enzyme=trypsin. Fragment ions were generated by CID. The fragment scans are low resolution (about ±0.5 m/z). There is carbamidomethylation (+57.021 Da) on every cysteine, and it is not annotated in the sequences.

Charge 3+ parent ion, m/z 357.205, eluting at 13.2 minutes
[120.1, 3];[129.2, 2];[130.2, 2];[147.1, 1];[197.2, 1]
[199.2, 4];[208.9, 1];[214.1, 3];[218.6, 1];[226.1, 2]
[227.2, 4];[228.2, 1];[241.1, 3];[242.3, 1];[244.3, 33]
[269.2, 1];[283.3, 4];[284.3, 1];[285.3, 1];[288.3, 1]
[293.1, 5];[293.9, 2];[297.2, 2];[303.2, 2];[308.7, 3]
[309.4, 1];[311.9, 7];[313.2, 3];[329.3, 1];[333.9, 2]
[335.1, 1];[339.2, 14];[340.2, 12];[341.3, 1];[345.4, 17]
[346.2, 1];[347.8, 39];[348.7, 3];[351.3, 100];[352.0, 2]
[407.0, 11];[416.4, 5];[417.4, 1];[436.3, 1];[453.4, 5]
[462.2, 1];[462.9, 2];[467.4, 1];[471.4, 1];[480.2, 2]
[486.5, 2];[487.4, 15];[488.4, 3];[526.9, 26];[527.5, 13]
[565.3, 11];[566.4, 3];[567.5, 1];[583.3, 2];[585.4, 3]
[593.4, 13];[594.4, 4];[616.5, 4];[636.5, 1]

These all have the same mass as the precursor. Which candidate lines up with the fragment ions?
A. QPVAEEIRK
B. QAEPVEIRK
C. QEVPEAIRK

Option: C; peptide: QEVPEAIRK.

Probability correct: 0.99
Fragment assignments: 129.2 = y1-H2O | 241.1 = b2-NH3 | 244.3 = y4²⁺ | 339.2 = b3-H2O | 351.3 = p-H2O³⁺ | 407.0 = y7²⁺ | 416.4 = y3 | 417.4 = y3+i | 487.4 = y4 | 488.4 = y4+i | 565.3 = b5-H2O | 566.4 = b5-H2O+i | 616.5 = y5